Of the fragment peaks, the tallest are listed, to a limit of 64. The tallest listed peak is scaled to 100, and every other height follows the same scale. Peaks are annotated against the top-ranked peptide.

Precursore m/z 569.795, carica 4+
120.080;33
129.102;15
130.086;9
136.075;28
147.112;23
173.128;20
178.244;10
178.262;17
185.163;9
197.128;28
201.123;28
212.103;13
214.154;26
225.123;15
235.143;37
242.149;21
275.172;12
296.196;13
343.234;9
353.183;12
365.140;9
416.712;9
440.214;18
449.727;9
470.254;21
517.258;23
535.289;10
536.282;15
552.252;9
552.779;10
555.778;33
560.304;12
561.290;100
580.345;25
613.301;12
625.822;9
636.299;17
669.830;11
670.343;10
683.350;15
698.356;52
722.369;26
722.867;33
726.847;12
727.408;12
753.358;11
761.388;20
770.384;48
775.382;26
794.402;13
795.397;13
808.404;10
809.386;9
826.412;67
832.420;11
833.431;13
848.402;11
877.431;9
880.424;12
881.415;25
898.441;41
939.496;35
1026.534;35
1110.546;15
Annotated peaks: y4 (560.304), y6 +SQ (775.382), y9 +PTH (1110.546), y9++ (555.778), y10++ +D (613.301), y11++ +L (669.830), y12++ +N (726.847), y13+++ +P (517.258), y15++ +VF (898.441), b6 (580.345), b7 +F (727.408), y5-H2O (670.343), int. PGTP (353.183), int. PNLD (440.214), imm F (120.080)
Candidate: KPGTPVFPNLDPTHSQTFHR
Posterior probability: 90%
Molecular formula: C103H154N30O29
Theoretical neutral mass: 2275.1498 Da
Matched intensity: 22%
Bond coverage: 9 of 19
Precursor neutral mass: 2275.151 Da

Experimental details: Experimental condition: organism: Saccharomyces cerevisiae. Protease used: trypsin. Fragmentation mode: HCD.